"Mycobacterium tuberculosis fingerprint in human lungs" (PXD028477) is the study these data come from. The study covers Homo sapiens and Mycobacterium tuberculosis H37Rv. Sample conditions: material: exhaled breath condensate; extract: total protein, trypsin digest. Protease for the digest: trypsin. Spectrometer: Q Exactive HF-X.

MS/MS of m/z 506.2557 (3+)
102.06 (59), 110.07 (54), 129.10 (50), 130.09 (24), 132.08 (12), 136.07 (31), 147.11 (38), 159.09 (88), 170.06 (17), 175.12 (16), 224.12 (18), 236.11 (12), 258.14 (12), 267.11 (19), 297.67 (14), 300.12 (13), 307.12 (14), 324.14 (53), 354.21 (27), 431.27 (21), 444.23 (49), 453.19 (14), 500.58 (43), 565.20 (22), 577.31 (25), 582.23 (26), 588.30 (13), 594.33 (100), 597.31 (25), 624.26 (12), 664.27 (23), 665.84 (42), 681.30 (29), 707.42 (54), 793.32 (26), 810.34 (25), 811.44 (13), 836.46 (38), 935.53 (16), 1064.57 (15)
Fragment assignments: y1 +K 147.11; y3 +RQ 431.27; y4 +Y 594.33; y4(2+) 297.67; y5 +I 707.42; y5(2+) 354.21; y6 +E 836.46; y7 +V 935.53; y8 +E 1064.57; y9(2+) +E 597.31; y10(2+) +H 665.84; y10(3+) 444.23; b2 +WH 324.14; b3 +E 453.19; b4 +E 582.23; b5 +V 681.30; b6 +E 810.34; y1-H2O 129.10; y1-NH3 130.09; y2-NH3 258.14; y4-NH3 577.31; y9-H2O(2+) 588.30; precursor-NH3(3+) 500.58; internal HE 267.11; imm. E 102.06; imm. H 110.07; imm. Y 136.07; imm. W 159.09
Top hit: WHEEVEIYRQK (confidence 0.99)
Mods: none; Calculated mass: 1515.7470 Da; Error: -1.2 ppm; Intensity explained: 84%; Bond coverage: 9 of 10; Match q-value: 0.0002; Precursor neutral mass: 1515.745 Da